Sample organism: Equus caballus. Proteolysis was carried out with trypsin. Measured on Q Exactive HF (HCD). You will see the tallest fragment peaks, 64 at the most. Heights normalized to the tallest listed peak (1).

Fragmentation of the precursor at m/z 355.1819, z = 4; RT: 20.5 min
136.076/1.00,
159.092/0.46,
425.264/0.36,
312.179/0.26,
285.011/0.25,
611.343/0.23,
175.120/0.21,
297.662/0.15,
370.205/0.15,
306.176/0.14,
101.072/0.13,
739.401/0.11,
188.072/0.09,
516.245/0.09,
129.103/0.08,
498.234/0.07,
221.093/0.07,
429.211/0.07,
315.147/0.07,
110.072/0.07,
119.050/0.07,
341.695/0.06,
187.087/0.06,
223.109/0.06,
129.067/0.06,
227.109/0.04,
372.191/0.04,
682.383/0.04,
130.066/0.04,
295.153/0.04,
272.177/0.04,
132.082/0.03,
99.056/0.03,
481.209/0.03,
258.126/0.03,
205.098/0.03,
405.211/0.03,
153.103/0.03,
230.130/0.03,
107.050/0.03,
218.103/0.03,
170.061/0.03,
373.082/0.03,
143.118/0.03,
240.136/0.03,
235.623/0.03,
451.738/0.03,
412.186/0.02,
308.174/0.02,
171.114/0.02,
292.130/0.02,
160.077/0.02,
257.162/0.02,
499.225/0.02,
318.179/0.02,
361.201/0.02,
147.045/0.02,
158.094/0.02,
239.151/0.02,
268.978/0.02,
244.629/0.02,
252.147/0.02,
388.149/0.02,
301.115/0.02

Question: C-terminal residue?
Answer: It is arginine (R).

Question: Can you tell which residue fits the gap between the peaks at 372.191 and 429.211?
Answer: The two peaks differ by 57.020; this matches glycine (G), residue mass 57.021.

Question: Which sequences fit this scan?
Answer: KQDGSYGAWLHR, probability 0.99

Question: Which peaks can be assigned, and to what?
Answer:
  175.12 y1 +R
  312.18 y2 +H
  425.26 y3 +L
  611.34 y4 +W
  306.18 y4^2
  682.38 y5 +A
  341.70 y5^2
  739.40 y6 +G
  370.21 y6^2
  451.74 y7^2 +Y
  257.16 b2 +KQ
  372.19 b3 +D
  429.21 b4 +G
  516.25 b5 +S
  158.09 y1-NH3
  295.15 y2-NH3
  297.66 y4-NH3^2
  239.15 b2-H2O
  240.14 b2-NH3
  412.19 b4-NH3
  498.23 b5-H2O
  129.07 GA internal
  221.09 YG internal
  230.13 AW-CO internal
  258.13 AW internal
  292.13 YGA internal
  301.12 QDG internal
  315.15 GAW internal
  388.15 QDGS internal
  101.07 imm Q
  110.07 imm H
  136.08 imm Y
  159.09 imm W